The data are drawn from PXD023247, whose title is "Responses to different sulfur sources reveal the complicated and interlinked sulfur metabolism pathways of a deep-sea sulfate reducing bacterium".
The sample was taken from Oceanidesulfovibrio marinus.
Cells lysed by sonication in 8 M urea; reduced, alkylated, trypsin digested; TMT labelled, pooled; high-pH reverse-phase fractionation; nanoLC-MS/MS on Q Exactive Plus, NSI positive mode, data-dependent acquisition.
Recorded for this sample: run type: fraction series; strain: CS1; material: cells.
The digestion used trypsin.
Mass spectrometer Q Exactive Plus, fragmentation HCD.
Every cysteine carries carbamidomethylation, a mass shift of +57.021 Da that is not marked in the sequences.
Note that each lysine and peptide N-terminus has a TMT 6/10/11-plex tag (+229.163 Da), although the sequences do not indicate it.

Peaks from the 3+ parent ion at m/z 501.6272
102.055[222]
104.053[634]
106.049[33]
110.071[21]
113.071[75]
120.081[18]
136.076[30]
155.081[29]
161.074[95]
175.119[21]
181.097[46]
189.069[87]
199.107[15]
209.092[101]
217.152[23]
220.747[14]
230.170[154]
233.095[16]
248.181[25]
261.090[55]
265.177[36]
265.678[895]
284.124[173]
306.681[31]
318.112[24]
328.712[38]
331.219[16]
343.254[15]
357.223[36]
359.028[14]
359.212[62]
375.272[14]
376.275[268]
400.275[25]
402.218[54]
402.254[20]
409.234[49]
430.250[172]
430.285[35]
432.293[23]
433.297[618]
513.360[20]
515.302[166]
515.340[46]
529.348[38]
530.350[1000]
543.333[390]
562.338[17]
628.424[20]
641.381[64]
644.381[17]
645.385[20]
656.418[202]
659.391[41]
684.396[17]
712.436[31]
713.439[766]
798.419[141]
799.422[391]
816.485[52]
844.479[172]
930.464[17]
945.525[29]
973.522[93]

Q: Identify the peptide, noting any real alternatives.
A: EALLGMEPGK (high, 99%)

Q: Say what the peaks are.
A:
102.055	imm. E
104.053	imm. M
155.081	PG internal
161.074	GM-CO internal
189.069	GM internal
217.152	y(2)²⁺
230.170	tag ion
233.095	ME-CO internal
261.090	ME internal
265.678	y(3)²⁺
284.124	EPG internal
318.112	GME internal
331.219	a(1)
359.212	b(1)
376.275	y(1)
402.254	a(2)
430.250	b(2)
433.297	y(2)
515.340	a(3)
530.350	y(3)
543.333	b(3)
628.424	a(4)
641.381	y(4)-H2O
656.418	b(4)
659.391	y(4)
713.439	b(5)
816.485	a(6)
844.479	b(6)
945.525	a(7)
973.522	b(7)

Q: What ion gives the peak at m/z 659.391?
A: The signal at m/z 659.391 corresponds to y(4), namely the last 4 residues (EPGK), charge 1+.

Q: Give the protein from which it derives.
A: tRNA (N6-threonylcarbamoyladenosine(37)-N6)-methyltransferase TrmO (tsaA, A0A6P1ZH42), residues 42 to 51.

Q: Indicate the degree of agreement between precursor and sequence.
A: Calculation gives m/z 501.6266, hence an error of +1.2 ppm.